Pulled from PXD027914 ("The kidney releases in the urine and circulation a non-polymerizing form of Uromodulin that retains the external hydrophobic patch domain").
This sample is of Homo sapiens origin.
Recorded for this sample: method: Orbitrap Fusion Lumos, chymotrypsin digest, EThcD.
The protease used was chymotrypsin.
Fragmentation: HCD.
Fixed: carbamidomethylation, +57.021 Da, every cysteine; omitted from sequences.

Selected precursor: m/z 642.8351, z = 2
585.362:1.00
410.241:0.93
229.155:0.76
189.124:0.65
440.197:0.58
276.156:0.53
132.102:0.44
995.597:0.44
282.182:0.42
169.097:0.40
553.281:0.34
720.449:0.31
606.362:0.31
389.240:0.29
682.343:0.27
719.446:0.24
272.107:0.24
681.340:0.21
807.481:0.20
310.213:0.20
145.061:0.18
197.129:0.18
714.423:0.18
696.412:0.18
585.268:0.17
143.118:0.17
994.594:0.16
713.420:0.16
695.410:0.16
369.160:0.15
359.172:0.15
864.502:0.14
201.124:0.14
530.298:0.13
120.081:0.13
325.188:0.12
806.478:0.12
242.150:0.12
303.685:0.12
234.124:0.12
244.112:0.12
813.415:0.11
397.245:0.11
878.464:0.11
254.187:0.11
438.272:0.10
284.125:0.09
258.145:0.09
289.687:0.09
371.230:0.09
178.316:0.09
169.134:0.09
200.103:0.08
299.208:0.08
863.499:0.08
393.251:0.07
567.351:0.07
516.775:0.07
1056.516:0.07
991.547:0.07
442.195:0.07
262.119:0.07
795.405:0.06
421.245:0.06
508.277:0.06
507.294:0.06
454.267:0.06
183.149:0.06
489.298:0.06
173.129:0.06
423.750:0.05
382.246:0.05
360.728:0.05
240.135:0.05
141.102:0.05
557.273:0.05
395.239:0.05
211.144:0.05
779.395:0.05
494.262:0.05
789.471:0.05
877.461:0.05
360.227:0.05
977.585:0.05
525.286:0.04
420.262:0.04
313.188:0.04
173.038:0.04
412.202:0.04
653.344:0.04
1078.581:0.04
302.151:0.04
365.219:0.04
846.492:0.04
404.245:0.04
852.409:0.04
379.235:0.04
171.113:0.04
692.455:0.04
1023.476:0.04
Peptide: NFPIPGEPGFPL
Estimated probability: 90%
Alternative assignments: -
PTMs: none | Theoretical neutral mass: 1283.6550 Da | Backbone bonds with an ion: 6 of 11 | Protein: Actin-related protein 2/3 complex subunit 3 (ARPC3, O15145) | Position in protein: 102-113 | Measured neutral mass: 1283.656 Da | Order taken from the database: N1-F2, P5-E7, P8-F10
Fragment assignments: 120.081 [F immonium], 132.102 [y1], 211.144 [y2-18], 229.155 [y2], 234.124 [a2], 244.112 [b2-18], 262.119 [b2], 359.172 [b3], 530.298 [y5], 795.405 [y8-18], 813.415 [y8], 1056.516 [b10]